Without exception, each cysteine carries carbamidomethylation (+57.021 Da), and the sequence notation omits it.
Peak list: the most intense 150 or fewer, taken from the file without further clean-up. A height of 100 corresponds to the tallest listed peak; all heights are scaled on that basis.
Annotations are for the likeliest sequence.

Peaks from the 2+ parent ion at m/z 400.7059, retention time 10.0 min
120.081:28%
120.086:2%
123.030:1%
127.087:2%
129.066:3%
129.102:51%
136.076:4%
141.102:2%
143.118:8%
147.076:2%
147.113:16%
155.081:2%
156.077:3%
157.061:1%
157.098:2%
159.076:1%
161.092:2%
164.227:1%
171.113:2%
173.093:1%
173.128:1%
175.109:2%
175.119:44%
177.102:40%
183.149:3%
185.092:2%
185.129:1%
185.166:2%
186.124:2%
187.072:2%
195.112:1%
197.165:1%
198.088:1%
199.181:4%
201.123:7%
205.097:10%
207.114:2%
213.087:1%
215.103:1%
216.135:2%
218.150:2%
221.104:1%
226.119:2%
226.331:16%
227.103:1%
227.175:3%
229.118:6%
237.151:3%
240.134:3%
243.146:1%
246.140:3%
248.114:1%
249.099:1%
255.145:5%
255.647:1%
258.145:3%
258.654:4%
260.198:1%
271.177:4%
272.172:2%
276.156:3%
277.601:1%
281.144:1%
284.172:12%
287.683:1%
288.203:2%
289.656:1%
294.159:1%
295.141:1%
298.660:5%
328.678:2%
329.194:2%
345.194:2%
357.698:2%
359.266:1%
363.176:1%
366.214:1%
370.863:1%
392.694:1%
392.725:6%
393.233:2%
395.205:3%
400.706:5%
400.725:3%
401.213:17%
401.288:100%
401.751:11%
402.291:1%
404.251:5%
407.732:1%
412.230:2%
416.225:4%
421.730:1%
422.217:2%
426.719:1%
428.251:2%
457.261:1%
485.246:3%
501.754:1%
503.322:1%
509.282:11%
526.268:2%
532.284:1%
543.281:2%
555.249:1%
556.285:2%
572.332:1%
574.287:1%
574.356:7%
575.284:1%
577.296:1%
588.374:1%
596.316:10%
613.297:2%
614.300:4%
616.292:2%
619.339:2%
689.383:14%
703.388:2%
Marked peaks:
147.113: y(1)
284.172: y(2)
412.230: y(3)
509.282: y(4)
255.145: y(4)++
596.316: y(5)
298.660: y(5)++
205.097: b(2)
129.102: y(1)-H2O
395.205: y(3)-NH3
289.656: y(5)-H2O++
177.102: a(2)
400.706: precursor++
363.176: internal PQH
120.081: imm(F)
255.647: y(4)++ isotope
Top candidate: GFSPQHK
P(correct): 95%
PTMs: none
Theoretical neutral mass: 799.3977 Da
Precursor error: -0.5 ppm
Matched intensity: 33%
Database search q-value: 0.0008
Protein's organism: Rattus norvegicus
Precursor neutral mass: 799.397 Da
Residues whose order the peaks leave open: G1-F2

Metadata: Derived from Rattus norvegicus. The study asks how androgen deprivation by orchiectomy changes the visual cortex proteome of male Brown Norway rats. It also tests whether brain-targeted estradiol delivery from DHED prodrug eye drops reverses these changes. The discovery comparison is intact (naive) versus orchiectomized rats, n=5 each; a second set compares orchiectomized rats given DHED or vehicle eye drops for 21 days. Recorded for this sample: strain: Brown Norway; material: visual cortex; treatment: orchiectomy. Proteins were proteolysed with trypsin. The mass spectrometer used for acquisition was Orbitrap Exploris 480.